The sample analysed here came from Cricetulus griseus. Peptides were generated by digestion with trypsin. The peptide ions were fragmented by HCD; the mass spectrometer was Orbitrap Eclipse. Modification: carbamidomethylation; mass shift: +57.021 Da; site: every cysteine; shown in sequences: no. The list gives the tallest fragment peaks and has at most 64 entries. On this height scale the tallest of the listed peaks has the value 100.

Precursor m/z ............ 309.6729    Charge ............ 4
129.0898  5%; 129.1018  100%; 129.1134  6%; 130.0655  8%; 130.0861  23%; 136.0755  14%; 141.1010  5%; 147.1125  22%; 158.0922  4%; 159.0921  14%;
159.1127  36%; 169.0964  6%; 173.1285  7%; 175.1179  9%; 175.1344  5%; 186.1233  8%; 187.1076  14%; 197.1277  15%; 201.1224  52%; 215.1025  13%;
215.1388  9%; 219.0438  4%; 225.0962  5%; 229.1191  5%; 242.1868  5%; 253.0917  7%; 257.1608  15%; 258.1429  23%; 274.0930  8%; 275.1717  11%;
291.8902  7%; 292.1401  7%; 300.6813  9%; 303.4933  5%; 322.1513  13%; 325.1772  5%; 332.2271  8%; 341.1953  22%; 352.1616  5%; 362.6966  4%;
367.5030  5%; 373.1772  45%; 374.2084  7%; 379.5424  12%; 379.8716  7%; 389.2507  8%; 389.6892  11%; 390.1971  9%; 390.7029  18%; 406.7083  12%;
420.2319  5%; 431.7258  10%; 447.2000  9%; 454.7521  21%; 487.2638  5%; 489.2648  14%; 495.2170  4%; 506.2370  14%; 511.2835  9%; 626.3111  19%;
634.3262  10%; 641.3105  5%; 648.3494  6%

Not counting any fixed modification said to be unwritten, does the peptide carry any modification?
No reportable modification.

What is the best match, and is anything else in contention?
VDLKGPHVDQK (0.99)

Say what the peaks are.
{"y1-H2O": 129.1018, "y1-NH3": 130.0861, "y1": 147.1125, "a2": 187.1076, "b2": 215.1025, "y2-H2O": 257.1608, "y2-NH3": 258.1429, "y2": 275.1717, "int GPH": 292.1401, "y9^3+": 341.1953, "int HVD": 352.1616, "y3-NH3": 373.1772, "b7^2+": 374.2084, "y10^3+": 379.5424, "y3": 390.1971, "y7^2+": 390.7029, "int KGPH": 420.2319, "y8^2+": 454.7521, "y4": 489.2648, "y9^2+": 511.2835}

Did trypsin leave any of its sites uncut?
missed=1; after K4.

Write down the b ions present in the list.
b2 and b7.

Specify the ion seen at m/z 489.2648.
The ion at m/z 489.2648 is y4, corresponding to the last 4 residues (VDQK), charge 1+.

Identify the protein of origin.
Protein AHNAK2 isoform X2 (Ahnak2, A0A9J7FZR3), residues 900 to 910.